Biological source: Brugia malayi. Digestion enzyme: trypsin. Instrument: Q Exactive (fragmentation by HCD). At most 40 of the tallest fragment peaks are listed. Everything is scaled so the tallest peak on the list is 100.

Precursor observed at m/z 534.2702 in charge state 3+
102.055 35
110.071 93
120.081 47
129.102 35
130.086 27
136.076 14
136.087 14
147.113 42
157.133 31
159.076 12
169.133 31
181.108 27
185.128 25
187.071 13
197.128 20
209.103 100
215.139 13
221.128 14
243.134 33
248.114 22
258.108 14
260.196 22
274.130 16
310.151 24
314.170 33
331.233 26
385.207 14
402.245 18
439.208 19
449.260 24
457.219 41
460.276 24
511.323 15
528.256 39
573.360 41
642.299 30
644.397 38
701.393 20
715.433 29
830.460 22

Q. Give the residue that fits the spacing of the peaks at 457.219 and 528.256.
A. Observed difference: 71.037. Matching residue: alanine (A). Residue mass: 71.037.

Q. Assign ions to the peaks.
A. y1 (147.113); y2 (260.196); y3 (331.233); y4 (460.276); y5 (573.360); y6 (644.397); y7 (715.433); y8 (830.460); b2 (209.103); b3 (310.151); b4 (457.219); b5 (528.256); b6 (642.299); y1-H2O (129.102); y1-NH3 (130.086); b4-H2O (439.208); a2 (181.108); int. AL-CO (157.133); int. DA-CO (159.076); int. AL (185.128); int. DA (187.071); int. LE-CO (215.139); int. LE (243.134); int. DAA (258.108); int. ALE (314.170); int. AALE (385.207); Imm-E (102.055); Imm-H (110.071); Imm-F (120.081)

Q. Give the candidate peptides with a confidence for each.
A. HATFANEDAALEALK (very high)